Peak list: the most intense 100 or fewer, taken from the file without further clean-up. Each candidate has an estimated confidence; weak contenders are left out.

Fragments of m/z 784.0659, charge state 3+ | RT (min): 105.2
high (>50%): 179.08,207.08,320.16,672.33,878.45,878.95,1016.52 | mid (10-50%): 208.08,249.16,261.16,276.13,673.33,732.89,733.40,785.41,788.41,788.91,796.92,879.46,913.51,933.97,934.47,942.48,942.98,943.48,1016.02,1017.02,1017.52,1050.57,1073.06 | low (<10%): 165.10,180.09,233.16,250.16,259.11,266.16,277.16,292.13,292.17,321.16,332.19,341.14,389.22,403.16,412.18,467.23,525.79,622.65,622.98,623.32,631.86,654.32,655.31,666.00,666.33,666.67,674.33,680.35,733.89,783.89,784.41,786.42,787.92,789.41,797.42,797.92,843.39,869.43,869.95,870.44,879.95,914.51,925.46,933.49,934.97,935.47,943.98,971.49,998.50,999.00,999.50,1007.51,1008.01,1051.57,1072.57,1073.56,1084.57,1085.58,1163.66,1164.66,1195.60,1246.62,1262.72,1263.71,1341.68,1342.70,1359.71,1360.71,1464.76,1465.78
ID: [Carbamyl]-YIFQYQSDVIHKIPNEANK
Assignment confidence: high, 90%
Other possibilities: nothing close
PTMs: carbamylation on the N-terminus
Chemical formula: C107H160N28O32
Mass error: +0.2 ppm
Explained intensity: 83%
Bond coverage: 13 of 18
From protein: Vitellogenin (NEMVEDRAFT_v1g205229, A7S177)
Location: 22-40
Peak labels: 207.08 is b1; 672.33 is y6; 179.08 is a1; 1016.52 is y17²⁺ M+1; 878.95 is y15²⁺ M+1; 320.16 is b2; 878.45 is y15²⁺; 1016.02 is y17²⁺; 1017.02 is y17²⁺ M+2; 933.97 is y16-NH3²⁺; 276.13 is internal-FQ; 934.47 is y16-NH3²⁺ M+1; 879.46 is y15²⁺ M+2; 673.33 is y6 M+1; 1050.57 is y9; 942.98 is y16²⁺ M+1; 942.48 is y16²⁺; 732.89 is y13²⁺; 1017.52 is y17²⁺ M+3; 913.51 is y8; 1073.06 is y18²⁺ M+1; 943.48 is y16²⁺ M+2; 788.91 is y14-NH3²⁺ M+1; 261.16 is y2; 788.41 is y14-NH3²⁺; 733.40 is y13²⁺ M+1; 796.92 is y14²⁺; 208.08 is b1 M+1; 934.97 is y16-NH3²⁺ M+2; 797.42 is y14²⁺ M+1; 1007.51 is y17-NH3²⁺; 1051.57 is y9 M+1; 332.19 is y3; 869.95 is y15-NH3²⁺; 1072.57 is y18²⁺; 467.23 is b3; 389.22 is internal-IFQ; 321.16 is b2 M+1; 1163.66 is y10; 655.31 is y6-NH3; 879.95 is y15²⁺ M+3; 180.09 is a1 M+1; 292.17 is a2; 914.51 is y8 M+1; 1464.76 is y13; 292.13 is internal-QY; 412.18 is internal-PNEA; 525.79 is y9²⁺; 787.92 is y14-H2O²⁺; 933.49 is y16-H2O²⁺; 1262.72 is y11; 943.98 is y16²⁺ M+3; 1164.66 is y10 M+1; 1073.56 is y18²⁺ M+2; 266.16 is internal-HK; 674.33 is y6 M+2; 1008.01 is y17-NH3²⁺ M+1; 869.43 is y15-H2O²⁺; 733.89 is y13²⁺ M+2; 341.14 is internal-PNE; 935.47 is y16-NH3²⁺ M+3; 631.86 is y11²⁺; 789.41 is y14-NH3²⁺ M+2; 1263.71 is y11 M+1; 654.32 is y6-H2O; 797.92 is y14²⁺ M+2

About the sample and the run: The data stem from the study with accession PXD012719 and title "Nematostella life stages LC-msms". In terms of species, the sample is from Nematostella vectensis. The digest was prepared with trypsin. The instrument in this experiment was Q Exactive; ions were fragmented by HCD.